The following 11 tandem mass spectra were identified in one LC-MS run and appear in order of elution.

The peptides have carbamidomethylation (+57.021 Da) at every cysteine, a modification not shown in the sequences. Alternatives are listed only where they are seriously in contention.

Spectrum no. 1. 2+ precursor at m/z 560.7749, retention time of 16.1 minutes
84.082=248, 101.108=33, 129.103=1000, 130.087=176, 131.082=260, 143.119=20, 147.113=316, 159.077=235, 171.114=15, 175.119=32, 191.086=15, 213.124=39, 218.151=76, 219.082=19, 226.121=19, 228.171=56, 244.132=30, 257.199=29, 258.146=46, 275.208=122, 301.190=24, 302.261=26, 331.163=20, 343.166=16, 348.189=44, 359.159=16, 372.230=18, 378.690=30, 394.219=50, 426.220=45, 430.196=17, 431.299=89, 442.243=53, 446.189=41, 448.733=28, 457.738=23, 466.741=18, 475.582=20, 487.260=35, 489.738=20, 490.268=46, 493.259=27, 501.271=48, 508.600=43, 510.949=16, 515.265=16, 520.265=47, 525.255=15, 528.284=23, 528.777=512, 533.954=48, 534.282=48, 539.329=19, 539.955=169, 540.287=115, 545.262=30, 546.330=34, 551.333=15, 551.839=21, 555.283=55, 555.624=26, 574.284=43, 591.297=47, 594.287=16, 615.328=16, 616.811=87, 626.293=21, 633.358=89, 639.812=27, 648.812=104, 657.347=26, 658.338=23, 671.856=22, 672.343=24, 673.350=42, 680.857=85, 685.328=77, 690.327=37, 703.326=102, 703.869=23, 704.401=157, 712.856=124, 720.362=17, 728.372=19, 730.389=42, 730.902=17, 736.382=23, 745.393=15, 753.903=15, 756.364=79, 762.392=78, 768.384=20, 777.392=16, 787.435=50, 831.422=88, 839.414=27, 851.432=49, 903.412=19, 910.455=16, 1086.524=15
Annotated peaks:
147.11	y1 +K
218.15	y2 +A
442.24	b4
685.33	b6 +NE
343.17	b6^2+
756.36	b7 +A
378.69	b7^2+
903.41	b8 +M[Oxidation]
129.10	y1-H2O
130.09	y1-NH3
301.19	y3-CH4SO
501.27	y5-CH4SO
728.37	a7
528.78	p-CH4SO^2+
84.08	imm K-NH3
101.11	imm K
Interpretation: RVADNEAM[Oxidation]AK
ID confidence: high
Alternative assignments: n/a
Chemical formula: C44H77N15O17S
Order taken from the database: R1-D4, N5-E6

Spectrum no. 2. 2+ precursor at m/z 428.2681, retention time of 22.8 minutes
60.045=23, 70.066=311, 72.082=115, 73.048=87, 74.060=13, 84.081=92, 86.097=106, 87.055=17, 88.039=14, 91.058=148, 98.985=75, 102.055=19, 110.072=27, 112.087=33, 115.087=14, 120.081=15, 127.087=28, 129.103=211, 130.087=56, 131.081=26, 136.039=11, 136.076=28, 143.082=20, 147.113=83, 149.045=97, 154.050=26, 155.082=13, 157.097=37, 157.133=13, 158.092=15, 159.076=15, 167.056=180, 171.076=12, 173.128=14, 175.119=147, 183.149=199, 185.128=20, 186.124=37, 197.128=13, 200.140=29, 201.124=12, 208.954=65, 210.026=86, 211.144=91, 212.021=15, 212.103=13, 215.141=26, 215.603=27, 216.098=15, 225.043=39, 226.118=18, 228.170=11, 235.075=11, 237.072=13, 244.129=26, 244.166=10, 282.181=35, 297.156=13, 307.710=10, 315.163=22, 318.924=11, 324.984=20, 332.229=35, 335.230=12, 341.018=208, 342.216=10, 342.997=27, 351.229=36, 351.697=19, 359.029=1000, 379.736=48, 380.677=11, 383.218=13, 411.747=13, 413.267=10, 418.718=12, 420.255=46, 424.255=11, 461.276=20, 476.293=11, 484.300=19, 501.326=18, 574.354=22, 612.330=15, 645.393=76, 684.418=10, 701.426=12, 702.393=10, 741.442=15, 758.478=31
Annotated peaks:
147.11	y1 +K
332.23	y3 +GK
461.28	y4 +E
574.35	y5 +L
645.39	y6 +A
758.48	y7 +L
211.14	b2 +PL
282.18	b3 +A
129.10	y1-H2O
130.09	y1-NH3
183.15	a2
70.07	imm P
84.08	imm K-NH3
86.10	imm L/I
102.06	imm E
Interpretation: PLALEGKK
ID confidence: very high
Alternative assignments: n/a
Chemical formula: C39H70N10O11
Order taken from the database: G6-K7

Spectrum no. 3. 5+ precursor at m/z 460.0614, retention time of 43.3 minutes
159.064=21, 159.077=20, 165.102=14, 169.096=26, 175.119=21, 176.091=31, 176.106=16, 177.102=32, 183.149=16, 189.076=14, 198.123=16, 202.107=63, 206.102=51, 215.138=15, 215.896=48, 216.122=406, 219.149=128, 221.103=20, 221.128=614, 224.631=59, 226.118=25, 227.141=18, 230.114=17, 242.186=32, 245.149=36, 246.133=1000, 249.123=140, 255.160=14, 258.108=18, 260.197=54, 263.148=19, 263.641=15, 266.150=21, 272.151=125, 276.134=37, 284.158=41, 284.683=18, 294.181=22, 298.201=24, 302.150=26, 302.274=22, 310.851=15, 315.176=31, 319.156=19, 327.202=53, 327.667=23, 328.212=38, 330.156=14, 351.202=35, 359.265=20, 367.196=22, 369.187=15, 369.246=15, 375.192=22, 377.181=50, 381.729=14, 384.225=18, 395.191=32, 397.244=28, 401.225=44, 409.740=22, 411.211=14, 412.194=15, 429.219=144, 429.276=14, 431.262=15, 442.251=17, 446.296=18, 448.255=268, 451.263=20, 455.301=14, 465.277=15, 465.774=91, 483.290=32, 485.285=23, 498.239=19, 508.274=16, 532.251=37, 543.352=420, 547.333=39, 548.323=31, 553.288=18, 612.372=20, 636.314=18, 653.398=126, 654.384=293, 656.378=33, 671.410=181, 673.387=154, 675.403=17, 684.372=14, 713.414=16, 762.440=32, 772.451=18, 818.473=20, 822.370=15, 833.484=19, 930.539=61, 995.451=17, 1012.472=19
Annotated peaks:
294.18	y2 +FK
351.20	y3 +G
176.11	y3^2+
448.26	y4 +P
224.63	y4^2+
547.33	y5 +V
762.44	y7 +SK
381.73	y7^2+
833.48	y8 +A
930.54	y9 +P
465.77	y9^2+
310.85	y9^3+
548.32	y16^3+
713.41	y20^3+
159.08	b2 +TG
315.18	b3 +R
429.22	b4 +N
263.64	b5^2+ +P
327.67	b6^2+ +Q
1012.47	b10
411.21	b4-H2O
412.19	b4-NH3
636.31	b6-H2O
319.16	b6-NH3^2+
369.19	b7-H2O^2+
995.45	b10-NH3
401.23	a4
Interpretation: TGRNPQTGAEIKIPASKVPGFK
ID confidence: very high
Alternative assignments: n/a
Chemical formula: C102H170N30O30
Order taken from the database: T1-G2, T7-E10, I11-I13, S16-K17, F21-K22
Another precursor seems to contribute: TFQPSVLK/2 at m/z 460.27, with b2 249.12, y2 260.20, y3 359.27, b3 377.18, y4 446.30, y5 543.35, y6 671.41, y7 818.47

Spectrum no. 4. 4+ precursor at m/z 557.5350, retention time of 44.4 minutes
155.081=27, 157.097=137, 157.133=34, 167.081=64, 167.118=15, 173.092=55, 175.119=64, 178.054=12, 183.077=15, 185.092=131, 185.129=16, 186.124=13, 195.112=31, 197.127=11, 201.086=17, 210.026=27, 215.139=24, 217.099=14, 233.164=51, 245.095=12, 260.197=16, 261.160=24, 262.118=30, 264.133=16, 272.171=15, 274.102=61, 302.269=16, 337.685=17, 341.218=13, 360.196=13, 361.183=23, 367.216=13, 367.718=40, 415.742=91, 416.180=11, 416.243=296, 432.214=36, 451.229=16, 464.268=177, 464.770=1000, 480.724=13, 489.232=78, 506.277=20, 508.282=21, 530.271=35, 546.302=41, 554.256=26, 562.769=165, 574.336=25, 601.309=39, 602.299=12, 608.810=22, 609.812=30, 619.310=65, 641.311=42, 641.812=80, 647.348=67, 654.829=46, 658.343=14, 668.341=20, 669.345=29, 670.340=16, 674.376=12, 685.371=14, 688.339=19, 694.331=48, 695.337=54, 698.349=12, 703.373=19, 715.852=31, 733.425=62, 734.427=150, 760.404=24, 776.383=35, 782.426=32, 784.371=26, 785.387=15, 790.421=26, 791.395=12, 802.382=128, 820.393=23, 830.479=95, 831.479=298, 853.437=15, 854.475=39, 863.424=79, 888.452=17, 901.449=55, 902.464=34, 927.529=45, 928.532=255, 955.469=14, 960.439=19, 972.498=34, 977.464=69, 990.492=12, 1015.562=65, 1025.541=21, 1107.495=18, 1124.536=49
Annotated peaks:
175.12	y1 +R
361.18	y3 +AD
546.30	y5 +GK
647.35	y6 +T
776.38	y7 +E
863.42	y8 +S
432.21	y8^2+
977.46	y9 +N
489.23	y9^2+
1124.54	y10 +F
562.77	y10^2+
654.83	y12^2+ +AI
201.09	b2 +EA
619.31	b6
820.39	b8 +SN
990.49	b10 +VA
960.44	y9-NH3
480.72	y9-NH3^2+
1107.50	y10-NH3
554.26	y10-NH3^2+
183.08	b2-H2O
530.27	b5-H2O
601.31	b6-H2O
688.34	b7-H2O
802.38	b8-H2O
901.45	b9-H2O
451.23	b9-H2O^2+
972.50	b10-H2O
173.09	a2
Interpretation: EAPIHASNVAIFNSETGKADR
ID confidence: very high
Alternative assignments: n/a
Chemical formula: C95H151N29O33
Order taken from the database: E1-A2, P3-A6, S7-N8, G17-K18, A19-D20

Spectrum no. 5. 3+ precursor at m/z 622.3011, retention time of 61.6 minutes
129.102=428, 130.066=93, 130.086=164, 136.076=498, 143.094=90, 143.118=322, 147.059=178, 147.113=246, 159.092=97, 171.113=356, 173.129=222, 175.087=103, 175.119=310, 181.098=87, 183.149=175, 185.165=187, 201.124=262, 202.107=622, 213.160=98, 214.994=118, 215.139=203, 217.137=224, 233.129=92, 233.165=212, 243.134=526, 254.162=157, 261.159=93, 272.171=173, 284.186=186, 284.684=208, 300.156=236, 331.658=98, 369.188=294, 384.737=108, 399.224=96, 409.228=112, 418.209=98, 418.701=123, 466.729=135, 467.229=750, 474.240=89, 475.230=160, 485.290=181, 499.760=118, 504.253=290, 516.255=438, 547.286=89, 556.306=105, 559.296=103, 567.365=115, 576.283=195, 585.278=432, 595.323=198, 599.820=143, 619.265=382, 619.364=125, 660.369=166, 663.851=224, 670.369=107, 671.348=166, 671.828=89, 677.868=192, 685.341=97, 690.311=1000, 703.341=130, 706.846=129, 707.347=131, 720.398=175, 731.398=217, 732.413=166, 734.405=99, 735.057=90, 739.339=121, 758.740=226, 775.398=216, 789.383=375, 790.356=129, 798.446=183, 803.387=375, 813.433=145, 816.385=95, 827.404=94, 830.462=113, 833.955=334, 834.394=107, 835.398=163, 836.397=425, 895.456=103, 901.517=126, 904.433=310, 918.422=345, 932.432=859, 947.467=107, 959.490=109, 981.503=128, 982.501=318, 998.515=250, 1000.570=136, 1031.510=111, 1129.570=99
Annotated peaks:
175.12	y1 +R
504.25	y5
690.31	y7 +AD
789.38	y8 +V
918.42	y9 +E
1031.51	y10 +L
516.26	y10^2+
474.24	b4
703.34	b6 +QT
834.39	b7 +M
947.47	b8 +L
585.28	b5-NH3
685.34	b6-H2O
816.39	b7-H2O
217.14	a2
Interpretation: MIQTQTMLEVADNSGAR
ID confidence: very high
Alternative assignments: n/a
Chemical formula: C75H129N23O28S2
Order taken from the database: M1-T4, Q5-T6, A11-D12, N13-A16

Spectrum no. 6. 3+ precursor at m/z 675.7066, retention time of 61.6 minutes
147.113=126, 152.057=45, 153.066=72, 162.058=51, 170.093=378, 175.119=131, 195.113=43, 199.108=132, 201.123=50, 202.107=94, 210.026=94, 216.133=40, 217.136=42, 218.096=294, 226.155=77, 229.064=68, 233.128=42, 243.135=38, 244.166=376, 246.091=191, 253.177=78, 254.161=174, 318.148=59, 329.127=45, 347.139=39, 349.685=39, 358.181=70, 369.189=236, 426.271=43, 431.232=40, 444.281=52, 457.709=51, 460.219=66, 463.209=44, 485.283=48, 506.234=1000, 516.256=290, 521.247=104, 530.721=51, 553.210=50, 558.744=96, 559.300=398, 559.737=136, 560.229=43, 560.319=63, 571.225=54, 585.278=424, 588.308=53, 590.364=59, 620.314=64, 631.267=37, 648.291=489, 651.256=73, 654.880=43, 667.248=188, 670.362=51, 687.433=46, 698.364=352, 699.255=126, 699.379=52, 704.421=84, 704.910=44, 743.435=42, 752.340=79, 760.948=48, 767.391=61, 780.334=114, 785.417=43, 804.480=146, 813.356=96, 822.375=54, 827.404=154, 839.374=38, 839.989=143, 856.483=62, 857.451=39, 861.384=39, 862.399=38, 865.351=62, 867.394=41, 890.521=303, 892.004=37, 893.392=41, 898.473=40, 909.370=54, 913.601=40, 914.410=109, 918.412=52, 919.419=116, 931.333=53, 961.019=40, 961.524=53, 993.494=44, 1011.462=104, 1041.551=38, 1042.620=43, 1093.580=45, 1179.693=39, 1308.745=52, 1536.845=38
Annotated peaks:
147.11	y1 +K
244.17	y2 +P
687.43	y6
913.60	y8 +LI
1179.69	y10 +HE
590.36	y10^2+
1308.75	y11 +E
654.88	y11^2+
704.42	y12^2+ +V
760.95	y13^2+ +L
804.48	y14^2+ +S
839.99	y15^2+ +A
890.52	y16^2+ +T
246.09	b2 +NM
347.14	b3 +T
226.16	y2-H2O
229.06	b2-NH3
329.13	b3-H2O
218.10	a2
444.28	int. IKTT
Interpretation: NMTASLVEHELIKTTLPK
ID confidence: very high
Alternative assignments: n/a
Chemical formula: C89H153N23O28S
Order taken from the database: N1-M2, H9-E10, K13-L16

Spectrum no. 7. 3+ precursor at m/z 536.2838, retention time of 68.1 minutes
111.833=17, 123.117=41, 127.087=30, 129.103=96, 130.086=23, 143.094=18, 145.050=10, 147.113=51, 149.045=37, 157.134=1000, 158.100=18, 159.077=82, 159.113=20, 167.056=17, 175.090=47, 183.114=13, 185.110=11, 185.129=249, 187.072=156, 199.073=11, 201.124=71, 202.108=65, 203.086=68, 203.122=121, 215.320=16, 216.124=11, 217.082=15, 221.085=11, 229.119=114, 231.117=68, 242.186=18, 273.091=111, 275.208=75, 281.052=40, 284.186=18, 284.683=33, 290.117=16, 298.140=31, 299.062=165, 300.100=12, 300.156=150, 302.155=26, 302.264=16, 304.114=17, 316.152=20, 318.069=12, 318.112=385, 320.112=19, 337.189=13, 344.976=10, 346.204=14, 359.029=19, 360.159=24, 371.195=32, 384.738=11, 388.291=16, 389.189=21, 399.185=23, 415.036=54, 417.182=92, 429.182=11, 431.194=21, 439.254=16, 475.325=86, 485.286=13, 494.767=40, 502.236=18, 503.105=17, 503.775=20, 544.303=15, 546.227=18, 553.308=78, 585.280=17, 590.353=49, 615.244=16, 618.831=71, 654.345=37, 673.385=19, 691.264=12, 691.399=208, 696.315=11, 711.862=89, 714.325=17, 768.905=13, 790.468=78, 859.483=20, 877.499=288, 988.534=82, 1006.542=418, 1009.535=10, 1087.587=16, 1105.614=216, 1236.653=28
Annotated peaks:
147.11	y1 +K
275.21	y2 +K
388.29	y3 +L
475.33	y4 +S
590.35	y5 +D
691.40	y6 +T
346.20	y6^2+
790.47	y7 +V
877.50	y8 +S
439.25	y8^2+
1006.54	y9 +E
503.78	y9^2+
1105.61	y10 +V
553.31	y10^2+
1236.65	y11 +M
618.83	y11^2+
654.35	y12^2+ +A
711.86	y13^2+ +D
185.13	b2 +AL
300.16	b3 +D
371.20	b4 +A
502.24	b5 +M
129.10	y1-H2O
130.09	y1-NH3
673.39	y6-H2O
859.48	y8-H2O
988.53	y9-H2O
494.77	y9-H2O^2+
544.30	y10-H2O^2+
157.13	a2
159.08	int. DA-CO
175.09	int. AM-CO
183.11	int. VT-H2O
187.07	int. DA
199.07	int. ES-H2O
201.12	int. VT
203.09	int. AM
203.12	int. MV-CO
217.08	int. ES
229.12	int. LD
231.12	int. MV
242.19	int. LK
298.14	int. VES-H2O
302.16	int. AMV
304.11	int. TDS
316.15	int. VES
318.11	int. DAM
360.16	int. MVE
417.18	int. DAMV
431.19	int. LDAM
Interpretation: ALDAMVESVTDSLKK
ID confidence: very high
Alternative assignments: n/a
Chemical formula: C68H119N17O25S
Order taken from the database: A1-L2

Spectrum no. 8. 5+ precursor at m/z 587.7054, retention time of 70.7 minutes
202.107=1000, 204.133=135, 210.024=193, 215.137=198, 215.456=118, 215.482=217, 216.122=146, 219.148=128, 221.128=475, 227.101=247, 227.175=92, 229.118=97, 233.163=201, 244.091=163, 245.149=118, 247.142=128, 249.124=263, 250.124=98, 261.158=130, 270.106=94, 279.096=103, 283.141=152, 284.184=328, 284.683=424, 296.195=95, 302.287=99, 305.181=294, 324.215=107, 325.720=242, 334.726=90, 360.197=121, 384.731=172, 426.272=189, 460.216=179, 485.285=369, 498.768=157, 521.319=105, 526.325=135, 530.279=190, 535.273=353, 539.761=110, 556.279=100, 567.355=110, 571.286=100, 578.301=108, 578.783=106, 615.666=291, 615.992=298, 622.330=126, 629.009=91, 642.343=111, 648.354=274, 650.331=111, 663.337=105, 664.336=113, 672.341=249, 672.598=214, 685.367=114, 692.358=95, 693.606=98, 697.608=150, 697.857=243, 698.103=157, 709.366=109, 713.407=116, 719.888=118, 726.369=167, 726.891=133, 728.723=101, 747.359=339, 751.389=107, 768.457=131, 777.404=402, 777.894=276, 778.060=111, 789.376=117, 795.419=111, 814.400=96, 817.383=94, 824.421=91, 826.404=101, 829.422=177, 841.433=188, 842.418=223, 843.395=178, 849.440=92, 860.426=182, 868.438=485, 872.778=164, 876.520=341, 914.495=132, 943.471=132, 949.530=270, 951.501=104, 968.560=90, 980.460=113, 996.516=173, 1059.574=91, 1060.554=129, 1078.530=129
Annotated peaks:
204.13	y2 +GK
305.18	y3 +T
535.27	y5 +TE
648.35	y6 +I
868.44	y8 +GY
996.52	y9 +K
498.77	y9^2+
719.89	y13^2+
777.40	y14^2+ +D
615.67	y16^3+ +YK
249.12	b2 +FT
221.13	a2
Interpretation: FTAEGVKEIDYKDLDTLKGYITETGK
ID confidence: high
Alternative assignments: n/a
Chemical formula: C132H208N30O45
Order taken from the database: F1-T2, A3-D10, Y11-K12, L14-L17, G19-Y20, T22-E23, G25-K26

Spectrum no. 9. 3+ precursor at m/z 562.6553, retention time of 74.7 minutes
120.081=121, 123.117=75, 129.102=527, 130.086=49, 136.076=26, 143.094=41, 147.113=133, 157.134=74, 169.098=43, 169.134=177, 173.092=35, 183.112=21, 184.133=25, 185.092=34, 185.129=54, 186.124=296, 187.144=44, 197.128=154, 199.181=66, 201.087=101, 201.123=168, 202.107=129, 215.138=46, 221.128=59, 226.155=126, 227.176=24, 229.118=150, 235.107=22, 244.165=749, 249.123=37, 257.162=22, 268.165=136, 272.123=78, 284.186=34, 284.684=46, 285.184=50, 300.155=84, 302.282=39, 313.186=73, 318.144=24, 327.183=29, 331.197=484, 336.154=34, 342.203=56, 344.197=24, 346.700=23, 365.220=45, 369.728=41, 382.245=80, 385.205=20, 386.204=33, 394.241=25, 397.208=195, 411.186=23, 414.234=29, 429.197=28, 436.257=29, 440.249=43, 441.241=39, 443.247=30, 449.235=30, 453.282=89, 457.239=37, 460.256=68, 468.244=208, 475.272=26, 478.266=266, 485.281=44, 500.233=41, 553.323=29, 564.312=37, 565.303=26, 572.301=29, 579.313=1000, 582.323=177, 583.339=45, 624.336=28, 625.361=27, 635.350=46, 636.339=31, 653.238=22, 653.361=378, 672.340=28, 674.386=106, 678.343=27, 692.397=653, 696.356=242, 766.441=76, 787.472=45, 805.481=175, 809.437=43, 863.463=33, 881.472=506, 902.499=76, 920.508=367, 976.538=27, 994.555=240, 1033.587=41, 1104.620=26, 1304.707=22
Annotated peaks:
147.11	y1 +K
244.17	y2 +P
331.20	y3 +S
478.27	y4 +F
579.31	y5 +T
692.40	y6 +L
346.70	y6^2+
805.48	y7 +L
920.51	y8 +D
1033.59	y9 +I
1104.62	y10 +A
1304.71	y12 +AE
186.12	b2 +GK
382.25	b4 +PV
453.28	b5 +A
582.32	b6 +E
653.36	b7 +A
327.18	b7^2+
766.44	b8 +I
881.47	b9 +D
441.24	b9^2+
994.56	b10 +L
129.10	y1-H2O
130.09	y1-NH3
226.16	y2-H2O
313.19	y3-H2O
460.26	y4-H2O
674.39	y6-H2O
787.47	y7-H2O
394.24	y7-H2O^2+
902.50	y8-H2O
169.10	b2-NH3
365.22	b4-NH3
183.11	b4-NH3^2+
436.26	b5-NH3
564.31	b6-H2O
565.30	b6-NH3
635.35	b7-H2O
636.34	b7-NH3
863.46	b9-H2O
976.54	b10-H2O
157.13	int. AI-CO
169.13	int. PV-CO
173.09	int. AE-CO
185.09	int. SP
185.13	int. AI
187.14	int. LT-CO
197.13	int. PV
199.18	int. LL-CO
201.09	int. AE
201.12	int. ID-CO
215.14	int. LT
221.13	int. TF-CO
227.18	int. LL
229.12	int. ID
235.11	int. FS
249.12	int. TF
268.17	int. PVA
272.12	int. AEA
300.16	int. VAE
318.14	int. TFS-H2O
336.15	int. TFS
342.20	int. IDL
385.21	int. AEAI
397.21	int. PVAE
429.20	int. EAID
443.25	int. DLLT
468.24	int. PVAEA
120.08	imm F
Interpretation: GKPVAEAIDLLTFSPK
ID confidence: very high
Alternative assignments: n/a
Chemical formula: C78H128N18O23
Order taken from the database: G1-K2, P3-V4

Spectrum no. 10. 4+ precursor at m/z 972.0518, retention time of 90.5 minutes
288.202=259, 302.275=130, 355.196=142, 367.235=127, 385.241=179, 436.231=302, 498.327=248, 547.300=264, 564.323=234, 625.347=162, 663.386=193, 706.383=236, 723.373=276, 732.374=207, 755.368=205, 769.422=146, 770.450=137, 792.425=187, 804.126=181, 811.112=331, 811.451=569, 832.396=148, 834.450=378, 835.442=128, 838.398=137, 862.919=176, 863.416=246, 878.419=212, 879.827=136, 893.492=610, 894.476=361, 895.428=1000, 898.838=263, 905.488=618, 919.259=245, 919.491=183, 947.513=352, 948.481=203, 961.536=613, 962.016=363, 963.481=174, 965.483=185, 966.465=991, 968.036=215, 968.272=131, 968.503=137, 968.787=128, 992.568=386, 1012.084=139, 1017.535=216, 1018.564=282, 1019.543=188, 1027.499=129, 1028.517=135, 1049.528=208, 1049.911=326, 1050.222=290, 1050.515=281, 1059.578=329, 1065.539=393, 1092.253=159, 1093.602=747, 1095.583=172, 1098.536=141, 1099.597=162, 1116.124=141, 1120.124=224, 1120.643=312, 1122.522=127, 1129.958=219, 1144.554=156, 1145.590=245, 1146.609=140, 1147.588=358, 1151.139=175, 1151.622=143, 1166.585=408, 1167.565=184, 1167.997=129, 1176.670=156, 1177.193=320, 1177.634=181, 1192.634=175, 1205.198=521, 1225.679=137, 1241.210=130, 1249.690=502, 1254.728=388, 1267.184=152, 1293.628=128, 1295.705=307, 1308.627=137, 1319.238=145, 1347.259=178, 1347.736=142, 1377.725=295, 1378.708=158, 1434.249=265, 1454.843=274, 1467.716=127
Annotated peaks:
436.23	y4
564.32	y5 +K
663.39	y6 +V
792.43	y7 +E
893.49	y8 +T
992.57	y9 +V
1093.60	y10 +T
547.30	y10^2+
1249.69	y12 +GV
625.35	y12^2+
1377.73	y13 +Q
811.11	y23^3+
1092.25	y30^3+
1129.96	y31^3+ +I
385.24	b4
498.33	b5 +I
1454.84	b13
1012.08	b18^2+
1120.12	b20^2+ +SE
1176.67	b21^2+ +I
1205.20	b22^2+ +G
1254.73	b23^2+ +V
1347.26	b25^2+ +QG
1378.71	y26-H2O^2+
367.24	b4-H2O
811.45	y23^3+ M+1
Interpretation: LVTAIIKPFKLDDVREALSEIGVQGVTVTEVKGFGR
ID confidence: very high
Alternative assignments: n/a
Chemical formula: C176H294N46O52
Order taken from the database: L1-A4, K7-D13, V14-L18, S19-E20, G33-R36

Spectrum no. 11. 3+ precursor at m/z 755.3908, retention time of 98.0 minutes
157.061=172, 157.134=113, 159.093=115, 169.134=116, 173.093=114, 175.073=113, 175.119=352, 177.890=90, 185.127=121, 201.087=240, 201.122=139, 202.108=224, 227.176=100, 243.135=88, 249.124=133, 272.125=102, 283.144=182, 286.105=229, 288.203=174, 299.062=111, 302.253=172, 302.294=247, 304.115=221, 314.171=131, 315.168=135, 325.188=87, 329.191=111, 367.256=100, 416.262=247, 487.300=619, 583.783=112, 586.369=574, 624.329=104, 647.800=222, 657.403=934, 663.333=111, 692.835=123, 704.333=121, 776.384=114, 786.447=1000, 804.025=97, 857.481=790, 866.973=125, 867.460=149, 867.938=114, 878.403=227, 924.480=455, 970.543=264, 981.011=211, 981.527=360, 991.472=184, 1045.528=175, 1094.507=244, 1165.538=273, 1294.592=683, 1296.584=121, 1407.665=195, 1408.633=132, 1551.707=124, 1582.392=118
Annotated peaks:
175.12	y1 +R
288.20	y2 +L
416.26	y3 +Q
487.30	y4 +A
586.37	y5 +V
657.40	y6 +A
786.45	y7 +E
857.48	y8 +A
866.97	y16^2+
924.48	y17^2+ +D
981.01	y18^2+ +L
175.07	b2 +SS
304.12	b3 +E
1094.51	b10
1165.54	b11 +A
1294.59	b12 +E
647.80	b12^2+
1407.67	b13 +L
704.33	b13^2+
1045.53	b20^2+
157.06	b2-H2O
286.11	b3-H2O
157.13	int. LA-CO
173.09	int. AE-CO
185.13	int. LA
201.09	int. AE
243.14	int. EL
272.13	int. AAE
314.17	int. AEL
329.19	int. TRA
Interpretation: SSELDYTRAAAELAEAVAQLR
ID confidence: very high
Alternative assignments: n/a
Chemical formula: C96H158N28O35
Order taken from the database: Y6-A10

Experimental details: Digestion enzyme: trypsin. The instrument was Q Exactive HF-X, and the fragmentation method was HCD.